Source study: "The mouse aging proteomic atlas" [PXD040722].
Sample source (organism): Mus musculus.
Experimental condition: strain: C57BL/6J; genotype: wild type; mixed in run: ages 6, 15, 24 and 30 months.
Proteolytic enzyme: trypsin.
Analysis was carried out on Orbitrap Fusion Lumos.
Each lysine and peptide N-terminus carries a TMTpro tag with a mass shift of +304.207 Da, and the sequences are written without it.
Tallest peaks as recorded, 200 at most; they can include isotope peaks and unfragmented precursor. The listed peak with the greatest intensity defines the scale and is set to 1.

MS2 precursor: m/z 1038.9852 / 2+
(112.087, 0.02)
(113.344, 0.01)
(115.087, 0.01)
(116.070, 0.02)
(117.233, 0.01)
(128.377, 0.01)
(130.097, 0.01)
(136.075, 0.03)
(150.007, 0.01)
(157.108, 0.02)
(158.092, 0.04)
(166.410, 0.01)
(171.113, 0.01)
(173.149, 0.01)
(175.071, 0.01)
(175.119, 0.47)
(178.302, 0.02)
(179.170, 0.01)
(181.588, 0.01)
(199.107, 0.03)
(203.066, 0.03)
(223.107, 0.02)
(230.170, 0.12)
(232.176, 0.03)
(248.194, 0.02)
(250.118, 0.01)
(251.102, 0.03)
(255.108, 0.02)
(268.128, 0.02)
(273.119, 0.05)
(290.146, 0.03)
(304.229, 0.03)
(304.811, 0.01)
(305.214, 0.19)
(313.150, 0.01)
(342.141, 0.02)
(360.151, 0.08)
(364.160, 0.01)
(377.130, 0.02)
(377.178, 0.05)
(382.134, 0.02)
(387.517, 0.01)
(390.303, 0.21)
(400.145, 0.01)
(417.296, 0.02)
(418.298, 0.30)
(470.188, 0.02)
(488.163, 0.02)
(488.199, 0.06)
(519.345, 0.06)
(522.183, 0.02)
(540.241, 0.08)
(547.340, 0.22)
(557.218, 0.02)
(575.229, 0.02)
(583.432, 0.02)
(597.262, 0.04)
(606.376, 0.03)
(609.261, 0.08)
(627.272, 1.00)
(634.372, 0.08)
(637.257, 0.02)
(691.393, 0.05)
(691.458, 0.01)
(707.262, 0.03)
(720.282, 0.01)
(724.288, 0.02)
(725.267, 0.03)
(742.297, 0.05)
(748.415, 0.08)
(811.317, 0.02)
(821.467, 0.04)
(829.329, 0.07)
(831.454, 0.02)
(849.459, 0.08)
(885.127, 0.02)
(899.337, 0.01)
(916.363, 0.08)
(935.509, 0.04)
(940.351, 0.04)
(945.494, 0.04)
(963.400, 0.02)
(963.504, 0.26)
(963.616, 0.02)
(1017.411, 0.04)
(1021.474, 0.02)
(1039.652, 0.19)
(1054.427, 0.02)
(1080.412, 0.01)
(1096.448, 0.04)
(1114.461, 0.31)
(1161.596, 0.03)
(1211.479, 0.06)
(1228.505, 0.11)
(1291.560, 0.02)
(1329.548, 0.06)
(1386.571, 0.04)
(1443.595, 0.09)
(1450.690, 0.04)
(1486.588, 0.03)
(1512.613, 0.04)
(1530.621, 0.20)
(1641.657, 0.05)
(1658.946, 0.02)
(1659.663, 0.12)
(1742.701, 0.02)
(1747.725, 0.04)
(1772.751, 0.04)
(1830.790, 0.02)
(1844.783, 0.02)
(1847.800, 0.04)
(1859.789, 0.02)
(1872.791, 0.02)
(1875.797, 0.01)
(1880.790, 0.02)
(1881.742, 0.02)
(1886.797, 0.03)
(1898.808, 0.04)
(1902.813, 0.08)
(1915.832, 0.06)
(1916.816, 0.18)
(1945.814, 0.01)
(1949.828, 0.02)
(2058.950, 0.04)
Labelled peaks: y1 175.119, y2 290.146, y3 377.178, y4 540.241, y5 627.272, y6 742.297, y7 829.329, y8 916.363, y9 1017.411, y10 1114.461, y11 1228.505, y12 1329.548, y13 1386.571, y14 1443.595, y15 1530.621, y16 1659.663, b1 418.298, b2 547.340, b3 634.372, b4 691.393, b5 748.415, b6 849.459, b7 963.504, b9 1161.596, b12 1450.690, y1-H2O 157.108, y1-NH3 158.092, y2-NH3 273.119, y3-NH3 360.151, y5-H2O 609.261, y6-H2O 724.288, y6-NH3 725.267, y7-H2O 811.317, y8-NH3 899.337, y10-H2O 1096.448, y11-NH3 1211.479, y15-H2O 1512.613, y16-H2O 1641.657, b6-H2O 831.454, b7-H2O 945.494, a1 390.303, a2 519.345, a3 606.376, a6 821.467, a7 935.509, internal-PT-CO 171.113, internal-SS 175.071, internal-PT 199.107, internal-SD 203.066, internal-SY-CO 223.107, internal-SY 251.102, internal-TNP 313.150, internal-SSDS 377.130, internal-PTSSD 488.199, internal-PTSSDS 575.229, imm(R-NH3) 112.087, imm(Y) 136.075, whole tag 305.214
Best match: LESGGTNPTSSDSYSDR
Confidence: almost certain, 99%
PTMs: only the fixed ones; Chemical formula: C78[13C]7H134N22[15N]2O36; Theoretical neutral mass: 2075.9568 Da; Precursor mass error: -0.5 ppm; Explained intensity: 75%; Cleavages seen: 16 of 16; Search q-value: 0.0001; Protein: Protein phosphatase 1 regulatory subunit 12B (Ppp1r12b, Q8BG95); Species: Mus musculus; Neutral mass: 2075.956 Da